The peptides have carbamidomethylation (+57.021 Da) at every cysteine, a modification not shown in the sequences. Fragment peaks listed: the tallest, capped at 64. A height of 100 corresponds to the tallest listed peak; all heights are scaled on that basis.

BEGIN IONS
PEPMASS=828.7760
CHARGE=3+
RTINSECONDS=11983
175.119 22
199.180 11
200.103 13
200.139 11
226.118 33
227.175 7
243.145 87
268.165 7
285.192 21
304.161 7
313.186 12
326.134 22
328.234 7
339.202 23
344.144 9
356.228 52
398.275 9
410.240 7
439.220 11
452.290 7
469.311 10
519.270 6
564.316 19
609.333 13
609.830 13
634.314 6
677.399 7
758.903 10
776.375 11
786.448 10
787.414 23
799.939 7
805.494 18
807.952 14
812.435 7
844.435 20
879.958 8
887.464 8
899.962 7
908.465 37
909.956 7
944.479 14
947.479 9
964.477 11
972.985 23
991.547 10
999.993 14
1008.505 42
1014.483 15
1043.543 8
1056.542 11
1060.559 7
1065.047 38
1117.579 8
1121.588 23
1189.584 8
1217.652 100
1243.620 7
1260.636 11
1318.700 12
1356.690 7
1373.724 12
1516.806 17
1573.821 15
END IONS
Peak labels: y1 175.119 | internal-II-CO 199.180 | b2-NH3 226.118 | internal-II 227.175 | b2 243.145 | y2 304.161 | a3 328.234 | y5 2+ 339.202 | b3 356.228 | b4-NH3 452.290 | b4 469.311 | y4 564.316 | y10 2+ 609.333 | y10 2+ iso1 609.830 | y5 677.399 | y13 2+ 758.903 | y14 2+ 787.414 | y6 805.494 | y15 2+ 844.435 | y16 2+ 879.958 | y17 2+ 908.465 | y18-NH3 2+ 964.477 | y18 2+ 972.985 | y8 991.547 | y19-NH3 2+ 999.993 | y19 2+ 1008.505 | y20-NH3 2+ 1056.542 | y20 2+ 1065.047 | y21 2+ 1121.588 | y10 1217.652 | y11 1318.700 | y13 1516.806 | y14 1573.821
Candidate peptides: {"[+43.0058]-AKIIAEGANGPTTPEADKIFLER": 0.98}
Modified residues: carbamylation on the N-terminus
Share of listed intensity explained: 71%
Backbone bonds with an ion: 17 of 22
Precursor neutral mass: 2483.306 Da

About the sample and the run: Sample organism: Homo sapiens. Sample conditions: strain: LoVo. Digestion enzyme: trypsin. Fragmentation type: HCD.